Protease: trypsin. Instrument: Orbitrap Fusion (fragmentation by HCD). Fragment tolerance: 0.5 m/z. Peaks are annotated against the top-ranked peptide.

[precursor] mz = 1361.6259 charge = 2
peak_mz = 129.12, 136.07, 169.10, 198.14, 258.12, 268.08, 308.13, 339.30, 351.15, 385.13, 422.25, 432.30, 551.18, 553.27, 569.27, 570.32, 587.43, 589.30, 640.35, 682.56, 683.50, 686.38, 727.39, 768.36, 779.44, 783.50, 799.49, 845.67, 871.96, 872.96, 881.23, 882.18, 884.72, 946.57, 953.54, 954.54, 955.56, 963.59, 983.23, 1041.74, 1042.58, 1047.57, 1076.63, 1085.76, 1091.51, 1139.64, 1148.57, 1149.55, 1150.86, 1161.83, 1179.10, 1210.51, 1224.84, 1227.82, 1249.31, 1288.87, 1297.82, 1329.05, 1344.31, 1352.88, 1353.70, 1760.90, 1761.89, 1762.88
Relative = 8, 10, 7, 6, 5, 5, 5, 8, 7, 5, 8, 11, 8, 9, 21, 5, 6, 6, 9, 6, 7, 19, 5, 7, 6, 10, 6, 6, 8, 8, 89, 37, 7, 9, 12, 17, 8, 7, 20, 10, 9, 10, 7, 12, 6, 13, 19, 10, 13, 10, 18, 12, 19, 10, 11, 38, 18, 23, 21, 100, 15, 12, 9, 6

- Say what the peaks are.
  422.25 y3 +FQK, 553.27 y4 +M, 640.35 y5 +S, 768.36 y6 +Q, 954.54 y7 +W, 1091.51 y8 +H, 1148.57 y9 +G, 1249.31 y10 +T, 1344.31 b11, 884.72 b15²⁺, 1150.86 b19²⁺, 1288.87 b21²⁺ +FQ, 258.12 y2-NH3, 881.23 b7-NH3, 1352.88 precursor-H2O²⁺, 882.18 b7-NH3 13C, 955.56 y7 13C, 1149.55 y9 13C

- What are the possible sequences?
  - ELQRELEETSEETGHWQSMFQK (prob. 99%)

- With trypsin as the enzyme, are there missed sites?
  Missed cleavage count: 1; located after R4.

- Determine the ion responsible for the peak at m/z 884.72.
  At m/z 884.72: b15²⁺, corresponding to the first 15 residues (ELQRELEETSEETGH), charge 2+.